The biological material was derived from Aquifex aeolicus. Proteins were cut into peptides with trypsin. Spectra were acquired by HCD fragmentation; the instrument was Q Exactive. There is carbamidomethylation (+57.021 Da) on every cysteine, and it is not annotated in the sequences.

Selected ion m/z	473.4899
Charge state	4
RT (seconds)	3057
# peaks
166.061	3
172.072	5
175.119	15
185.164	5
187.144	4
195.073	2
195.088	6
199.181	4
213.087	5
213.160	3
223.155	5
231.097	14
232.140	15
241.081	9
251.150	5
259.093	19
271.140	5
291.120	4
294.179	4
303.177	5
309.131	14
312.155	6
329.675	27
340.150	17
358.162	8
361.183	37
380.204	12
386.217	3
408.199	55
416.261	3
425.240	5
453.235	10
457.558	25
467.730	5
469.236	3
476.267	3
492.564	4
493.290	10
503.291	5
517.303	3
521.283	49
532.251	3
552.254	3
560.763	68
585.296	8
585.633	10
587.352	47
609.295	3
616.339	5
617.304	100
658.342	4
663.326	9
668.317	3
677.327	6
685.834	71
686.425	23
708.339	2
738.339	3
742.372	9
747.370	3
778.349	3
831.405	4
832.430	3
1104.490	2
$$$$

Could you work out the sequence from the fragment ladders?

The 4+ precursor ion, m/z 473.4899, has neutral mass 1889.930 Da.

Stepping through the y ions from the C-terminus, beginning from water plus a proton (19.018):
y1 175.119: +156.101 = R
y2 303.177: +128.058 = Q
y3 416.261: +113.084 = L/I
y4 503.291: +87.030 = S
y5 663.326: +160.035 = C(+57.02)
y6 778.349: +115.023 = D
How far from the last y ion to MH+? 1112.59 = an unassigned stretch

b series, N-terminal end first, starting from the mass of a proton (1.007):
b2 195.088: +194.081 = a mass that would fit G + H
b3 309.131: +114.043 = N
b4 408.199: +99.068 = V
b5 521.283: +113.084 = L/I
b6 658.342: +137.059 = H

Joining the ladders at b 658.342 and y 778.349: 455.25 = an unassigned stretch

These singly charged ions give only part of the sequence: <gap 194.081>NVLH<gap 455.25>DCSLQR. I and L are not distinguished.

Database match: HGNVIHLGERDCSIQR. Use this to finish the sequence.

194.081 Da is HG, whose residues add up to 194.080.
455.25 Da is LGER, whose residues add up to 455.249.
Peptide mass: 1889.928 Da (calculated).

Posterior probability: 99%
Peak identities: 617.304 -> y10++ | 685.834 -> y11++ | 560.763 -> y9++ | 408.199 -> b4 | 521.283 -> b5 | 329.675 -> b6++ | 457.558 -> y11+++ | 175.119 -> y1 | 309.131 -> b3 | 380.204 -> a4 | 585.633 -> y15+++ M+1 | 493.290 -> a5 | 742.372 -> y12++ | 663.326 -> y5 | 585.296 -> y15+++ | 312.155 -> y7+++ | 677.327 -> y11-NH3++ | 195.088 -> b2 | 172.072 -> internal GN | 251.150 -> internal IH | 271.140 -> internal GNV | 503.291 -> y4 | 223.155 -> internal IH-CO | 467.730 -> y7++ | 303.177 -> y2 | 185.164 -> internal VI-CO | 291.120 -> b3-H2O | 658.342 -> b6 | 492.564 -> b13+++ | 469.236 -> p-NH3++++ | 416.261 -> y3 | 778.349 -> y6 | 552.254 -> y9-NH3++ | 738.339 -> b13++ | 386.217 -> b7++ | 532.251 -> y8++ | 213.160 -> internal VI